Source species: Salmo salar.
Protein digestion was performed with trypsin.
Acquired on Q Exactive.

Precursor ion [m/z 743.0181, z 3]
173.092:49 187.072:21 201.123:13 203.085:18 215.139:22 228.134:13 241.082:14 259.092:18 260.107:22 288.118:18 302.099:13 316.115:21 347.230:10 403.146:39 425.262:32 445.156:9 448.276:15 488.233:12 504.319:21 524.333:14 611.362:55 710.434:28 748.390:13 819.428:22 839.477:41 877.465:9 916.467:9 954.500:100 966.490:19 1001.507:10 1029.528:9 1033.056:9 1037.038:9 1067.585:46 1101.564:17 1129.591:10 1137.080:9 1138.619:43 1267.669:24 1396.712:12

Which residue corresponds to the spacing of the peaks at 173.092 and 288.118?
The gap equals 115.026 and corresponds to aspartate (D), which has a residue mass of 115.027.

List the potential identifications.
TADDIGEEEEAIDEVSVHLR
Reliability: high, 99%
Competing matches: none close

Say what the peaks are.
b(2) 173.092
int. AD 187.072
int. EE-H2O 241.082
int. EE 259.092
b(3) 288.118
int. ADD 302.099
int. GEE 316.115
b(4) 403.146
y(3) 425.262
int. GEEE 445.156
y(4) 524.333
y(5) 611.362
y(6) 710.434
y(7) 839.477
y(8) 954.500
y(9) 1067.585
y(10) 1138.619
y(11) 1267.669
y(12) 1396.712

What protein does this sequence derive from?
Complement C4 (LOC106612870, A0A1S3T028), residues 752 to 771.

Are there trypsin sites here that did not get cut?
None.

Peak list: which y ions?
y3, y4, y5, y6, y7, y8, y9, y10, y11 and y12.